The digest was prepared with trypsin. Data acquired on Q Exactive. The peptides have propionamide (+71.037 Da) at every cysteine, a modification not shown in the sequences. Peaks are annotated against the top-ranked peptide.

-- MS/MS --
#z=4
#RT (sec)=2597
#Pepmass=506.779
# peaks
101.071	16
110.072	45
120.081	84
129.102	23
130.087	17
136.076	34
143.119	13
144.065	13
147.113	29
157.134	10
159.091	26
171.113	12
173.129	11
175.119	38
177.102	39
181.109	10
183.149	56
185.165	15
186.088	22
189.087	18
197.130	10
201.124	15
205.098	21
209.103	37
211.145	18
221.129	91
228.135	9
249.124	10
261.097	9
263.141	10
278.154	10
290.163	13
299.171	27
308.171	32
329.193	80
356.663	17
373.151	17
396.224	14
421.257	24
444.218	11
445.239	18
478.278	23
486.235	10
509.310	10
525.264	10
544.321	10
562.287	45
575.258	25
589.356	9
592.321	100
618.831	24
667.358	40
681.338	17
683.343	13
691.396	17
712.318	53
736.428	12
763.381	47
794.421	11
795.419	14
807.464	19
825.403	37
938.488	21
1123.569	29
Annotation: 175.119: y_1, 329.193: y_3, 444.218: y_4, 575.258: y_5, 712.318: y_6, 356.663: y_6++, 825.403: y_7, 938.488: y_8, 1123.569: y_10, 562.287: y_10++, 618.831: y_11++, 667.358: y_12++, 445.239: y_12+++, 209.103: b_2, 308.171: b_3, 421.257: b_4, 478.278: b_5, 592.321: b_6, 691.396: b_7, 525.264: y_9-NH3++, 290.163: b_3-H2O, 181.109: a_2, 143.119: int. AV-CO, 171.113: int. AV, 183.149: int. PL-CO, 186.088: int. GQ, 197.130: int. VP, 211.145: int. PL, 299.171: int. LGQ, 396.224: int. PLGQ, 509.310: int. PLGQL, 101.071: immonium Q, 110.072: immonium H
Peptide: HAVIGNVPLGQLLHMDGPR
ID confidence: high, 99%
Modified residues: none; Molecular formula: C89H146N28O24S; Intensity explained: 58%; Cleavages seen: 15 of 18; Residues the ladder does not order: H1-A2, G10-Q11, G17-P18